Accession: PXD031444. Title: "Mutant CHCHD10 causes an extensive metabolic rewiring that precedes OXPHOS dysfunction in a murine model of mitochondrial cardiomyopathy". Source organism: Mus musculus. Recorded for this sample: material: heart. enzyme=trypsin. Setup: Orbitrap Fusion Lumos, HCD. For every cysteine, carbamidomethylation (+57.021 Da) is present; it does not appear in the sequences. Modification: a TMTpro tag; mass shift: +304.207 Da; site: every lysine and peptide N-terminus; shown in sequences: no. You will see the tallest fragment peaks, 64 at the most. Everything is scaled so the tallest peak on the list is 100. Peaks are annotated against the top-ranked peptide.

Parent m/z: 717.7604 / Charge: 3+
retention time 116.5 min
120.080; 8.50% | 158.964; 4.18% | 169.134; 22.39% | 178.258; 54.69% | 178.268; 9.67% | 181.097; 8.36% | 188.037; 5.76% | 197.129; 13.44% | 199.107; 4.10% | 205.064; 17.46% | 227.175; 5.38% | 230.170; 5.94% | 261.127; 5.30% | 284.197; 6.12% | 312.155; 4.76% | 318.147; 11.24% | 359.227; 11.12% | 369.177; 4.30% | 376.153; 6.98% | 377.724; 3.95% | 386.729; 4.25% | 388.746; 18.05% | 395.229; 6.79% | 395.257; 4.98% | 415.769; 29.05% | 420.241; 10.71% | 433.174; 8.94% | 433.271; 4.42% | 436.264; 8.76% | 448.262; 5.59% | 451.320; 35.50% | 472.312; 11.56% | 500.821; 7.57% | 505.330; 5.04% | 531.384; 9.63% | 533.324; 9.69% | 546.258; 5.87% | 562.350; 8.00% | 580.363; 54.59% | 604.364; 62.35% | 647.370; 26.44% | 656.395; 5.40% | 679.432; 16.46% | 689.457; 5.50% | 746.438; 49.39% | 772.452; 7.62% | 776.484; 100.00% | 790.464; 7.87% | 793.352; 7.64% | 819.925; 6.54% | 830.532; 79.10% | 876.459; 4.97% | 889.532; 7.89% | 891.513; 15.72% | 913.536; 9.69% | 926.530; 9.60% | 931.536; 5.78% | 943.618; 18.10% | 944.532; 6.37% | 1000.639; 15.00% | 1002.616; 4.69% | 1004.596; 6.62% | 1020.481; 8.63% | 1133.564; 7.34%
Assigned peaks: 169.134 internal-PV-CO; 197.129 internal-PV; 205.064 internal-GM[+15.9949]; 227.175 internal-IL; 261.127 internal-M[+15.9949]L; 284.197 internal-LLG; 312.155 internal-DPV; 318.147 internal-LGM[+15.9949]; 376.153 internal-M[+15.9949]LD; 388.746 y4²⁺; 420.241 b1; 433.174 internal-GM[+15.9949]LD; 451.320 y1; 505.330 a2; 533.324 b2; 562.350 y2-H2O; 580.363 y2; 604.364 b3; 679.432 y3; 776.484 y4; 830.532 b5; 891.513 y5; 943.618 b6; 1000.639 b7; 1004.596 y6
Candidate peptides:
1. DLAILLGM[+15.9949]LDPVEK (very strong)
Modified residues: oxidation on M8
Formula: C85[13C]14H169N17[15N]4O28S
Monoisotopic mass: 2150.2518 Da
Mass error: +3.5 ppm
Intensity explained: 58%
Backbone bonds with an ion: 12 of 13
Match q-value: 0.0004
Observed mass: 2150.259 Da